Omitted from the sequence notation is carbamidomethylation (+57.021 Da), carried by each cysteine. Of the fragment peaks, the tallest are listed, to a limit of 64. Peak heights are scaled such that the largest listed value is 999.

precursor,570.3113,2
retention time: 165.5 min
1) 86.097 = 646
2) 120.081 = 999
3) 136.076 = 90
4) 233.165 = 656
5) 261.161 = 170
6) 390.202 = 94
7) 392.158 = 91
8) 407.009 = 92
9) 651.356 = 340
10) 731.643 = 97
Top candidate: FLEVPMYLK (prob. 0.90)
Theoretical neutral mass: 1138.6097 Da; Error: -1.4 ppm; Protein: Chitin-binding type-1 domain-containing protein (THAPS_12594, B5YLV4); Protein positions: 195-203; Neutral mass: 1138.608 Da; Residues the ladder does not order: F1-L2, P5-K9
Explained peaks:
ion	m/z
immonium L/I	86.097
immonium F	120.081
immonium Y	136.076
a2	233.165
b2	261.161
b3	390.202
y5	651.356

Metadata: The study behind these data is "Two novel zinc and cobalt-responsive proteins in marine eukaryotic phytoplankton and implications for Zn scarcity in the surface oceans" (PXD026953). Recorded for this sample: organism: Thalassiosira pseudonana; strain: CCMP1335; material: whole cells; treatment: zinc added (no cobalt); time: log phase; medium: EDTA-buffered trace metal seawater medium. The protein sample was treated with trypsin for digestion. Measurements were performed with Q Exactive as the instrument.